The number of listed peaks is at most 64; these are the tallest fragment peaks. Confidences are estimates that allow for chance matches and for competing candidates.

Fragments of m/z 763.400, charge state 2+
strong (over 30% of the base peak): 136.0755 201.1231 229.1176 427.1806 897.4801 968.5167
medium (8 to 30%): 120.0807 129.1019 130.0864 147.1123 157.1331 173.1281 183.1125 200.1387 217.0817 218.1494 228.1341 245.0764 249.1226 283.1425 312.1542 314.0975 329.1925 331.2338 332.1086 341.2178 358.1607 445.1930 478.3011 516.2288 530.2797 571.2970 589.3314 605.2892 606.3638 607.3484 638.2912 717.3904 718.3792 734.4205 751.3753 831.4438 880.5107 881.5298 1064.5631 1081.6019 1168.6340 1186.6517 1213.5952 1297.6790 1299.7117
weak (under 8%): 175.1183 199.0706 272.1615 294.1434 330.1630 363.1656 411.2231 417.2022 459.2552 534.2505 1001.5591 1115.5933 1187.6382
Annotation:
m/z 147.1123: y1
m/z 218.1494: y2
m/z 331.2338: y3
m/z 478.3011: y4
m/z 606.3638: y5
m/z 734.4205: y6
m/z 897.4801: y7
m/z 968.5167: y8
m/z 1081.6019: y9
m/z 1168.6340: y10
m/z 1297.6790: y11
m/z 229.1176: b2
m/z 358.1607: b3
m/z 445.1930: b4
m/z 129.1019: y1-H2O
m/z 130.0864: y1-NH3
m/z 200.1387: y2-H2O
m/z 589.3314: y5-NH3
m/z 717.3904: y6-NH3
m/z 427.1806: b4-H2O
m/z 201.1231: a2
m/z 330.1630: a3
m/z 199.0706: int ES-H2O
m/z 217.0817: int ES
m/z 245.0764: int DE
m/z 272.1615: int SLA
m/z 314.0975: int DES-H2O
m/z 332.1086: int DES
m/z 363.1656: int AYQ
m/z 120.0807: immonium F
m/z 136.0755: immonium Y
Assignment: LDESLAYQQFLAK
Chance of being right: 0.99
Molecular formula: C70H108N16O22
Calculated monoisotopic mass: 1524.7824 Da
Backbone bonds with an ion: 11 of 12
Measured neutral mass: 1524.785 Da
Residues whose order the peaks leave open: L1-D2

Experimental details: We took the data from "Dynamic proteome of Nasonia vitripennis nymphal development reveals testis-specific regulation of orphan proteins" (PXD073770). Organism: Nasonia vitripennis. Protein digestion was performed with trypsin. Spectrometer: Q Exactive HF.